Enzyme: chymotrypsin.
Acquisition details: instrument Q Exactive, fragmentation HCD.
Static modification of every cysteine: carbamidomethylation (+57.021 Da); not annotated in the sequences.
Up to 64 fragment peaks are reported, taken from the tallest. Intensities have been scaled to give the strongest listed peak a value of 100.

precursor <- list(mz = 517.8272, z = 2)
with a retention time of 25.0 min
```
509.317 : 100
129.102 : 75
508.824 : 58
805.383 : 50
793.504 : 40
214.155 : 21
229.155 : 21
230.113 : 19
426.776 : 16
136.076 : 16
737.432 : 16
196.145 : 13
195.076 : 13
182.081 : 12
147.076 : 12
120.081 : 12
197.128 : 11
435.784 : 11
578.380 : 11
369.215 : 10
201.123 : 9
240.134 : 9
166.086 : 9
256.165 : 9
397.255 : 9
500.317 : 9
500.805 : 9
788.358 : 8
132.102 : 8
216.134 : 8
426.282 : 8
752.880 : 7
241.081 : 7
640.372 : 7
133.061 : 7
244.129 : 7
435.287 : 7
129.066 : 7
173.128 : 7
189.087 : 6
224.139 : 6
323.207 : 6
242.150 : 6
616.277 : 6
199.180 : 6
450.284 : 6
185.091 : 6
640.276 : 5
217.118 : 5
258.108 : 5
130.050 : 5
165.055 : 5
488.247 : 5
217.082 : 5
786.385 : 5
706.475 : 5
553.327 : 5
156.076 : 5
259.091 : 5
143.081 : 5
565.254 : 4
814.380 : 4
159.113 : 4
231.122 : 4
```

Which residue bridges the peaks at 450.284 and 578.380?
Peak-to-peak difference 128.096; matches lysine (K), residue mass 128.095.

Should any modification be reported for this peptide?
None.

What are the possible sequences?
QISKKRKF - 0.99

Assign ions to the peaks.
- imm F, 120.08
- y1, 166.09
- a2, 214.16
- b2-H2O, 224.14
- b2, 242.15
- y6²⁺, 397.26
- b7-H2O²⁺, 426.28
- b7-NH3²⁺, 426.78
- b7²⁺, 435.29
- y3, 450.28
- parent-H2O²⁺, 508.82
- parent-NH3²⁺, 509.32
- y4, 578.38
- y5, 706.48
- y6, 793.50